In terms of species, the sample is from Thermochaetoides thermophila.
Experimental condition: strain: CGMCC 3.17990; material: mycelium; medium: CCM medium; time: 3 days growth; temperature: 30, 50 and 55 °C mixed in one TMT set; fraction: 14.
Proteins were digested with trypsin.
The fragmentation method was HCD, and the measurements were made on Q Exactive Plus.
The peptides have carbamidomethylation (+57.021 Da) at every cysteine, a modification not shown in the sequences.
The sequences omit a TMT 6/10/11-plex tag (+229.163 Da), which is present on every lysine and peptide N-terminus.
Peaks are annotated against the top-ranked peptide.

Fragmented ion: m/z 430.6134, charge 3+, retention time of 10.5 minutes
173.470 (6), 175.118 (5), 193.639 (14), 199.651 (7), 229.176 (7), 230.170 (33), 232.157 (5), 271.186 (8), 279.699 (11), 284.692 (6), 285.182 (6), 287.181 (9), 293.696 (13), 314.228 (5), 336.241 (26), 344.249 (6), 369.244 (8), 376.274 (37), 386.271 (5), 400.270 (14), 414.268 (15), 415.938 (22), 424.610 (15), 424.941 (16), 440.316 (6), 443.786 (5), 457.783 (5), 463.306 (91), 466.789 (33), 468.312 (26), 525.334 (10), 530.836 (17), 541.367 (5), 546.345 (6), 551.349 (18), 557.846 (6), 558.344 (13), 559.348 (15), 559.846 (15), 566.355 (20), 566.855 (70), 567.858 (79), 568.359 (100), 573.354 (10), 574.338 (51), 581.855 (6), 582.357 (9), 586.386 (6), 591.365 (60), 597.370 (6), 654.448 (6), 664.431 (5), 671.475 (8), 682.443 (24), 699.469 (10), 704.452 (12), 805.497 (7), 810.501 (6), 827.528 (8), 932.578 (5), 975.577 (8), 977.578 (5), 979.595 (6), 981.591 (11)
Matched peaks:
mz,ion
376.274,y1
463.306,y2
232.157,y2^2
591.365,y3
704.452,y4
805.497,y5
386.271,b1
193.639,b1^2
586.386,b3
293.696,b3^2
699.469,b4
827.528,b5
414.268,b5^2
457.783,b6^2
573.354,y3-H2O
574.338,y3-NH3
287.181,y3-H2O^2
468.312,b2-NH3
284.692,b3-H2O^2
285.182,b3-NH3^2
682.443,b4-NH3
810.501,b5-NH3
671.475,a4
424.610,precursor-H2O^3
424.941,precursor-NH3^3
230.170,cleaved tag
Best match: RVTIQSK (0.99)
Chemical formula: C51[13C]8H106N14[15N]2O15
Error: -3.8 ppm
Bond coverage: 6 of 6
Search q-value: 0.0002
Precursor neutral mass: 1288.818 Da
Residues whose order the peaks leave open: none